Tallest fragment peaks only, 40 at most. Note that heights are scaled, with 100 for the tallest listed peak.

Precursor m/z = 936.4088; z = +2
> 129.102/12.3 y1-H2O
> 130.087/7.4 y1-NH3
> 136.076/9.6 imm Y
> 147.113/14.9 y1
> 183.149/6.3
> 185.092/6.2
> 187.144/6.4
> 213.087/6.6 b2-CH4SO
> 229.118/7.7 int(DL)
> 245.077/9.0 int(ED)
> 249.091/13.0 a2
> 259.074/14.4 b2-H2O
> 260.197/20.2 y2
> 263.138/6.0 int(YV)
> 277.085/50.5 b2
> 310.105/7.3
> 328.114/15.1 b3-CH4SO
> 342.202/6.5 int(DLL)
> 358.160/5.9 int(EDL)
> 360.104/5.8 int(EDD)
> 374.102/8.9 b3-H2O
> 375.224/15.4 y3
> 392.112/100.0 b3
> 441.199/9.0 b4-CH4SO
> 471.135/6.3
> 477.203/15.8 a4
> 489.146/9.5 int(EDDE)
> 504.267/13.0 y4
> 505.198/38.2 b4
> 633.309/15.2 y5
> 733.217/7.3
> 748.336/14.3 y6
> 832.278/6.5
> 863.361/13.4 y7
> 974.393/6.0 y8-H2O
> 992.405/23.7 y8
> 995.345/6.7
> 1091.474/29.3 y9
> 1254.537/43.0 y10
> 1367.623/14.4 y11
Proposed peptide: M[+15.9949]EDLLYVEDDEEDLK (confidence 99%)
Theoretical neutral mass: 1870.8030 Da; Share of listed intensity explained: 92%; Bond coverage: 13 of 14; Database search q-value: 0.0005

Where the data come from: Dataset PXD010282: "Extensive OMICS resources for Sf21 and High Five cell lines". The study covers Spodoptera frugiperda and Trichoplusia ni. Digestion: trypsin. Fragment m/z values are singly charged equivalents where a charge could be assigned, and as recorded otherwise.